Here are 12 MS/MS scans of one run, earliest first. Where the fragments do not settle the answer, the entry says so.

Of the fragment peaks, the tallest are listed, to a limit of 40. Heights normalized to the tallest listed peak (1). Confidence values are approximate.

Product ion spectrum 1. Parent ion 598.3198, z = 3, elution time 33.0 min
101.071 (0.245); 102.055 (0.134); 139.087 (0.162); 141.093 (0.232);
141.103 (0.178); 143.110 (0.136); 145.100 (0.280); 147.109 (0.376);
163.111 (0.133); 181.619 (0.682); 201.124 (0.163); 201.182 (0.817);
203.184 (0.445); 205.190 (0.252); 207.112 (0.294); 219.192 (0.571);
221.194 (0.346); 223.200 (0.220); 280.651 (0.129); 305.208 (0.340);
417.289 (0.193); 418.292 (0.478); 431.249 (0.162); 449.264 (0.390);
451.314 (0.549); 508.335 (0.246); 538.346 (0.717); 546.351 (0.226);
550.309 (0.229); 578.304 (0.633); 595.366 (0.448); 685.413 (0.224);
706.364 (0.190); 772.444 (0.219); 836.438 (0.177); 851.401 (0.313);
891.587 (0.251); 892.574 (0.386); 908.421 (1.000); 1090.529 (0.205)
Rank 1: [iTRAQ8plex]-SE[Carbamidomethyl]QSDLSFSK[iTRAQ8plex]
Estimated confidence: very low
Could also be: none found
Interpreted peaks:
m/z 908.421: b5
m/z 538.346: y2
m/z 578.304: b2
m/z 451.314: y1
m/z 305.208: tag ion
m/z 101.071: Imm-Q
m/z 550.309: a2
m/z 685.413: y3
m/z 772.444: y4
m/z 1090.529: b7-H2O
m/z 706.364: b3

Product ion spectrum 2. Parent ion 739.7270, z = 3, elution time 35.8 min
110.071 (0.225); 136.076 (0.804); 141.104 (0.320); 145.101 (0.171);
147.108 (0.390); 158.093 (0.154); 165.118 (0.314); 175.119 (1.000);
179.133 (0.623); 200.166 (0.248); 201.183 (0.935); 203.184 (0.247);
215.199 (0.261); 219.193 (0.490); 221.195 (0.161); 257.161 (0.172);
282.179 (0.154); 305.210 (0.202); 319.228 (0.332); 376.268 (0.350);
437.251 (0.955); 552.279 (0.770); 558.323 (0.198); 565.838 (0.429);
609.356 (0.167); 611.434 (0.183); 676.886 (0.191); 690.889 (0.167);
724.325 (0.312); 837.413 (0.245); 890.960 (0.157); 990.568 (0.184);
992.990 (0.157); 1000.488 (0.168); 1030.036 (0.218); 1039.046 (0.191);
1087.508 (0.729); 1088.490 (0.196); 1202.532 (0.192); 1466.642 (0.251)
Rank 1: none found

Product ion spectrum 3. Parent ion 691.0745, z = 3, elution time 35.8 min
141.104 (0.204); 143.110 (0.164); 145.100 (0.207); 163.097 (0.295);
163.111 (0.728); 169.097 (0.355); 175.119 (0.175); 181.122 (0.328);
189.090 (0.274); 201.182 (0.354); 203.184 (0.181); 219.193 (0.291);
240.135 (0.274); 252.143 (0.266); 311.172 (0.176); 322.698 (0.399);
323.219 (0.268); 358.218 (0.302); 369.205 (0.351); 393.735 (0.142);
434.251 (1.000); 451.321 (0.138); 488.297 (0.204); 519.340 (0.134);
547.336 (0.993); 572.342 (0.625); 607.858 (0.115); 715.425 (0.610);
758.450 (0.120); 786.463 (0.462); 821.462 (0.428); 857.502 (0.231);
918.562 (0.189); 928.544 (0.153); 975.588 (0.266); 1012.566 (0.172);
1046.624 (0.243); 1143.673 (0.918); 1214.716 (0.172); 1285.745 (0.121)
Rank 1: no reliable match

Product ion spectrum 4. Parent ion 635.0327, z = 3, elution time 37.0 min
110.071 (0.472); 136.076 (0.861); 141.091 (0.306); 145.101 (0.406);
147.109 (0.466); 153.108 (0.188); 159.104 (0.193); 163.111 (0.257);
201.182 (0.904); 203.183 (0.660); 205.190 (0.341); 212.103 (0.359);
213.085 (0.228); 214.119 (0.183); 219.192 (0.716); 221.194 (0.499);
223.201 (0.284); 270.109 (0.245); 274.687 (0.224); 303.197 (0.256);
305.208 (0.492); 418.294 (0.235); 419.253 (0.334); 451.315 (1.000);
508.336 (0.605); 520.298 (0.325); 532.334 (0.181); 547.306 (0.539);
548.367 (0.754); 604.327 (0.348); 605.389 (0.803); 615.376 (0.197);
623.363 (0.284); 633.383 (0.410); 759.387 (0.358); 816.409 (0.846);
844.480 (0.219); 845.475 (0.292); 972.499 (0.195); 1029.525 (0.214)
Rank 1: none found

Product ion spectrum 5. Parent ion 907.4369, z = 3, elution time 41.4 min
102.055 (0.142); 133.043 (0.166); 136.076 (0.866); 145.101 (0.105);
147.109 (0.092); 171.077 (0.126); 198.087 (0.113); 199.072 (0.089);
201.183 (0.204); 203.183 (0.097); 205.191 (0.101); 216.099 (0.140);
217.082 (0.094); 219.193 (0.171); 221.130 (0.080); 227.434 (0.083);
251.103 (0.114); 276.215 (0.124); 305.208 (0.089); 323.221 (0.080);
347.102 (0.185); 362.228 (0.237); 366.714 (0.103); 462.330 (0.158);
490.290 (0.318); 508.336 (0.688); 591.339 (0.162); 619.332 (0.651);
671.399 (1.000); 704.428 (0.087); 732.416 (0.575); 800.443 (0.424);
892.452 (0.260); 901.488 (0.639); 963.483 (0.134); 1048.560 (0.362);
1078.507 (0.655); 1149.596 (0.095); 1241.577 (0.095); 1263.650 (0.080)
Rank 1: unknown

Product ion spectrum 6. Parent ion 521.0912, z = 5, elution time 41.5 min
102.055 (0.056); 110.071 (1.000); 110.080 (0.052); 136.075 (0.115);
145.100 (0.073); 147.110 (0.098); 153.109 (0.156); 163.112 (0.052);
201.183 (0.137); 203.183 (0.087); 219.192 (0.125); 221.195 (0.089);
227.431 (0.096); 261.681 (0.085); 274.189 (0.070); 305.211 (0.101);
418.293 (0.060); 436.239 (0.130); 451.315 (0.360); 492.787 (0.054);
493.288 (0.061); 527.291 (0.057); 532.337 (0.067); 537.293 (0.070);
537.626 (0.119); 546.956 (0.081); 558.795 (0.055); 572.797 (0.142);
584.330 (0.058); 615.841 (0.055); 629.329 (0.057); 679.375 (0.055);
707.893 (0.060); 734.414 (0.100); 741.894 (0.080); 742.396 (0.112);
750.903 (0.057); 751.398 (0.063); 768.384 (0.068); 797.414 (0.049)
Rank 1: [iTRAQ8plex]-INMAHLC[Carbamidomethyl]IVGSHAVN[Deamidated]GVAK[iTRAQ8plex] isolated at M+1
Estimated confidence: medium
Could also be: [iTRAQ8plex]-INMAHLC[Carbamidomethyl]IVGSHAVNGVAK[iTRAQ8plex] isolated at M+2, very low
Interpreted peaks under the best match:
m/z 110.071: Imm-H
m/z 451.315: y1
m/z 572.797: b7(2+)
m/z 436.239: b5(2+)
m/z 742.396: b11-NH3(2+)
m/z 305.211: tag ion
m/z 734.414: b4
m/z 261.681: y2(2+)
m/z 741.894: b11-H2O(2+)
m/z 532.337: b2
m/z 751.398: b11(2+) iso1
m/z 493.288: b6(2+) iso1
m/z 418.293: b1
m/z 750.903: b11(2+)
m/z 629.329: b8(2+)
m/z 492.787: b6(2+)

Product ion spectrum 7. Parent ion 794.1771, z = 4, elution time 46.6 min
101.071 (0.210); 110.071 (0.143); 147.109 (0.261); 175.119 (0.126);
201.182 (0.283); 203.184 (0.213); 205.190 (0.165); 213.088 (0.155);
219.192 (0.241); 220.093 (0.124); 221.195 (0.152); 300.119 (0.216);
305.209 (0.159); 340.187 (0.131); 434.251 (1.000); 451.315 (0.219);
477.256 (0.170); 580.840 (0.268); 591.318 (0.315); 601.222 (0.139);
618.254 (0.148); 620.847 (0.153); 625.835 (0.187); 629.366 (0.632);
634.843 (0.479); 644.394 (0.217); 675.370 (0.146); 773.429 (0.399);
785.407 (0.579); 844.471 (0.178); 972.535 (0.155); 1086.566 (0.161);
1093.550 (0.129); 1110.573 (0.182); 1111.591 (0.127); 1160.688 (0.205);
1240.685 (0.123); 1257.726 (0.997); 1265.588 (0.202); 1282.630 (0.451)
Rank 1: [iTRAQ8plex]-EPLEAQNIPDSFGNVPPEMK[iTRAQ8plex]PVR isolated at M+1
Estimated confidence: fairly high
Could also be: none found
Molecular formula: C127[13C]14H226N36[15N]2O42S | Monoisotopic mass: 3171.6848 Da | From protein: Latexin (LXN, G1DGD9) | Position in protein: 115-137 | Organism: Capra hircus
Interpreted peaks:
m/z 434.251: b1
m/z 1257.726: y8
m/z 629.366: y8(2+)
m/z 773.429: b4
m/z 580.840: y7(2+)
m/z 644.394: b3
m/z 300.119: internal PDS
m/z 101.071: Imm-Q
m/z 1160.688: y7
m/z 844.471: b5
m/z 1086.566: b7
m/z 213.088: internal PD
m/z 972.535: b6
m/z 620.847: y8-NH3(2+)
m/z 618.254: internal PDSFGN
m/z 340.187: internal PLE
m/z 175.119: y1
m/z 1240.685: y8-NH3

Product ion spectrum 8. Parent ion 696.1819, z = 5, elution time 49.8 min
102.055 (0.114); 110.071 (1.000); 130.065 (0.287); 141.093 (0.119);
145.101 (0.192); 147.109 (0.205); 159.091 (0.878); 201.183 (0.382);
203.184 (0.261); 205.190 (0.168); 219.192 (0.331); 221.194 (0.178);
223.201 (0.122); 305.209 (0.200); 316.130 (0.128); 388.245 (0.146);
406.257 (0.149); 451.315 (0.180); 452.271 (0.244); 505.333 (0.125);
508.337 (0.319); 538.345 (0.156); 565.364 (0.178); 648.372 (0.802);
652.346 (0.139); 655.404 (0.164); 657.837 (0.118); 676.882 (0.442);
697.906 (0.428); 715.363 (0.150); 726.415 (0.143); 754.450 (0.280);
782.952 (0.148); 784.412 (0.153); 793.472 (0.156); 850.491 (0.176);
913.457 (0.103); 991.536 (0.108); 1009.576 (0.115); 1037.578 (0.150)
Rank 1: [iTRAQ8plex]-TVGGK[iTRAQ8plex]EDVIWELLNHAQEH[Carbamidomethyl]FGK[iTRAQ8plex]
Estimated confidence: very low
Could also be: [iTRAQ8plex]-TVGGK[iTRAQ8plex]EDVIWELLNHAQE[Carbamidomethyl]HFGK[iTRAQ8plex], very low; [iTRAQ8plex]-TVGGK[iTRAQ8plex]EDVIWELLNH[Carbamidomethyl]AQEHFGK[iTRAQ8plex], very low
Interpreted peaks under the best match:
m/z 110.071: Imm-H
m/z 159.091: Imm-W
m/z 648.372: b7(2+)
m/z 697.906: b8(2+)
m/z 508.337: y2
m/z 754.450: b9(2+)
m/z 305.209: tag ion
m/z 451.315: y1
m/z 655.404: y3
m/z 406.257: b1
m/z 316.130: internal WE
m/z 505.333: b2
m/z 657.837: y8(2+)
m/z 102.055: Imm-E
m/z 991.536: y20(3+)

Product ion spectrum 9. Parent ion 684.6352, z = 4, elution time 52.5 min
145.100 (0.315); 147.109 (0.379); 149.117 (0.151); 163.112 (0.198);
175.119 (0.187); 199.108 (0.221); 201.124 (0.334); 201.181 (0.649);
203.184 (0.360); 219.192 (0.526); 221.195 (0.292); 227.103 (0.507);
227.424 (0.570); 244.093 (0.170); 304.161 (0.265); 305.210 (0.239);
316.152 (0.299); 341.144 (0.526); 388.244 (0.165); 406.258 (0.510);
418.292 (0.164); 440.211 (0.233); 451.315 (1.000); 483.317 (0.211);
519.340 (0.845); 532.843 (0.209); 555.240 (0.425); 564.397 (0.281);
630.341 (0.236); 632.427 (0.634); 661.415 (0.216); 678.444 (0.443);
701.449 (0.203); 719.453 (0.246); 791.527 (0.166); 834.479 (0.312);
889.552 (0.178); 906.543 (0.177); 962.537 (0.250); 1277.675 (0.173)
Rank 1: [iTRAQ8plex]-TILSN[Deamidated]QTVDIPENVDINLK[iTRAQ8plex]
Estimated confidence: high
Could also be: none found
Molecular formula: C106[13C]14H203N29[15N]2O40 | Monoisotopic mass: 2734.5214 Da
Interpreted peaks:
m/z 451.315: y1
m/z 519.340: b2
m/z 632.427: b3
m/z 341.144: internal PEN
m/z 406.258: b1
m/z 678.444: y3
m/z 201.124: internal LS
m/z 834.479: b5
m/z 564.397: y2
m/z 962.537: b6
m/z 719.453: b4
m/z 305.210: tag ion
m/z 440.211: internal PENV
m/z 661.415: y3-NH3
m/z 701.449: b4-H2O
m/z 906.543: y5
m/z 1277.675: b9
m/z 244.093: internal N[Deamidated]Q
m/z 791.527: y4

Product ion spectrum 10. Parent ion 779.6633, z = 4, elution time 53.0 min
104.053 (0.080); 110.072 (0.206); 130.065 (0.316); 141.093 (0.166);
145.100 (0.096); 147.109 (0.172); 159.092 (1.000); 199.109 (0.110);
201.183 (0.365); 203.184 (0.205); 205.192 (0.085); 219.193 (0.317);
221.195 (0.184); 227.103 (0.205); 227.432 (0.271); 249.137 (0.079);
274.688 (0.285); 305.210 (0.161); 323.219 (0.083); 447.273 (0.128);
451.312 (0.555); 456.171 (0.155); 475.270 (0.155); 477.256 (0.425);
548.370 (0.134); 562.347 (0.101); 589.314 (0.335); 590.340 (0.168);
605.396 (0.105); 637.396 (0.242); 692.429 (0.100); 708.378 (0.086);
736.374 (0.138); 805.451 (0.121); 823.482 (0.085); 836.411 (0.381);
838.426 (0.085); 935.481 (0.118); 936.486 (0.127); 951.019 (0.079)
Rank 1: [iTRAQ8plex]-GDIMDVIEK[iTRAQ8plex]PENDPEWWK[iTRAQ8plex] isolated at M+2
Estimated confidence: medium
Could also be: [iTRAQ8plex]-GDIMDVIEK[iTRAQ8plex]PEN[Deamidated]DPEWWK[iTRAQ8plex] isolated at M+1, very low
Interpreted peaks under the best match:
m/z 159.092: Imm-W
m/z 451.312: y1
m/z 477.256: b2
m/z 836.411: b5
m/z 637.396: y2
m/z 590.340: b3
m/z 305.210: tag ion
m/z 456.171: internal PEND
m/z 936.486: b6 iso1
m/z 805.451: b9(2+)
m/z 935.481: b6
m/z 562.347: a3
m/z 823.482: y3
m/z 104.053: Imm-M

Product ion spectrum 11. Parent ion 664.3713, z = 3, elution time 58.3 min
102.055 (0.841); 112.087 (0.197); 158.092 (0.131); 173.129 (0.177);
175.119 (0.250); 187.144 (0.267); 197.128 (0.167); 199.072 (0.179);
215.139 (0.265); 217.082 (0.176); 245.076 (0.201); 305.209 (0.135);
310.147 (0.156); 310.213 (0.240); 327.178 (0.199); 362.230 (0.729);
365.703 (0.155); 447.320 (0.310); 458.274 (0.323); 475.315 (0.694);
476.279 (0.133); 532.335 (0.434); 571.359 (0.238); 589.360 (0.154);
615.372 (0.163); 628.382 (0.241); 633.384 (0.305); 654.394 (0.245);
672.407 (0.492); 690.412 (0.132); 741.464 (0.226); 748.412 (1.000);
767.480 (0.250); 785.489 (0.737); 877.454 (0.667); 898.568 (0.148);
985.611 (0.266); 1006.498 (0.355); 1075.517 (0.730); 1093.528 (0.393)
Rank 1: unidentified

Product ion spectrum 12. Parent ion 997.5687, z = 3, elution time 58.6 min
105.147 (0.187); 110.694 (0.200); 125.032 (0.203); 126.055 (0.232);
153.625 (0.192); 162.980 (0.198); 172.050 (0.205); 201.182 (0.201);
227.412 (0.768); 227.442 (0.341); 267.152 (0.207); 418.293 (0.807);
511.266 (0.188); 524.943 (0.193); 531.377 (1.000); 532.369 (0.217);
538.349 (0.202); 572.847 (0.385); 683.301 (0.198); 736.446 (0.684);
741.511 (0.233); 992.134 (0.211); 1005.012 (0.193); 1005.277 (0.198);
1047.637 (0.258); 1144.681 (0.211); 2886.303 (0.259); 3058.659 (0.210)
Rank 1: [iTRAQ8plex]-LLPIDGANDLFFQPPPLTPTSK[iTRAQ8plex] isolated at M+1
Estimated confidence: fairly high
Could also be: none found
Molecular formula: C126[13C]14H221N31[15N]2O38 | Monoisotopic mass: 2988.6786 Da
Interpreted peaks:
m/z 531.377: b2
m/z 418.293: b1
m/z 736.446: y4
m/z 572.847: y8(2+)
m/z 1047.637: y7
m/z 741.511: b4
m/z 1144.681: y8
m/z 538.349: y2

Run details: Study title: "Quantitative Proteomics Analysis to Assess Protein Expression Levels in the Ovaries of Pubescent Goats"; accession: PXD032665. The sample derives from Capra hircus. Experimental condition: strain: Anhui white goat; material: ovary; itraq mix: prepubertal and pubertal ovaries. Digestion of the proteins employed trypsin. The measurements were made on Q Exactive HF.